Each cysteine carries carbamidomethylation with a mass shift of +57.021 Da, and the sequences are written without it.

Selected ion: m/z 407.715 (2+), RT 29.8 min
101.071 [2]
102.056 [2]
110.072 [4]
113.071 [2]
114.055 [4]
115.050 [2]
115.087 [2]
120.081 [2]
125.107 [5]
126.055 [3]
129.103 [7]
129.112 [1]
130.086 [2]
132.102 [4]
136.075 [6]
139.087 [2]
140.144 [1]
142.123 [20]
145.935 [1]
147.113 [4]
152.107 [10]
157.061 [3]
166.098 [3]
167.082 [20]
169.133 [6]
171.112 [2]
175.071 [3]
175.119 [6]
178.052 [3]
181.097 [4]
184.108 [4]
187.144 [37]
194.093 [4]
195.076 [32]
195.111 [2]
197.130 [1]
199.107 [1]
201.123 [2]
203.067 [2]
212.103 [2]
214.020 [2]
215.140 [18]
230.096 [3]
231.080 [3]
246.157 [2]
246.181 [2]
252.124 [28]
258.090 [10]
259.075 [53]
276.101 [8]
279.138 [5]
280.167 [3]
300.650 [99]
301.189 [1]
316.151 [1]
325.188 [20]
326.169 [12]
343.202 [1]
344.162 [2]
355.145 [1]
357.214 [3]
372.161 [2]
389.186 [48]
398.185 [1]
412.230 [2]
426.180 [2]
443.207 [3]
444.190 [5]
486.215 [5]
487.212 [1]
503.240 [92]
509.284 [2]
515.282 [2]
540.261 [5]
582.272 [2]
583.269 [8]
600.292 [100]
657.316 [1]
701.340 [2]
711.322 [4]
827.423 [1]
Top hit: LTPPCAR, 95%
Chemical formula: C34H59N11O10S
Measured neutral mass: 813.415 Da
Peaks accounted for: y1 +R = 175.119; y2 +A = 246.157; y4 +PC = 503.240; y4(2+) = 252.124; y5 +P = 600.292; y5(2+) = 300.650; y6 +T = 701.340; b2 +LT = 215.140; y4-NH3 = 486.215; y5-NH3 = 583.269; b2-H2O = 197.130; a2 = 187.144; int(TP-CO) = 171.112; int(TP-H2O) = 181.097; int(PP) = 195.111; int(TP) = 199.107; int(PC-CO) = 230.096; int(PC) = 258.090; int(PPC) = 355.145; int(PPCA) = 426.180; imm. R = 129.112

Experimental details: Digestion enzyme: trypsin. MS/MS on Q Exactive, fragmentation by HCD.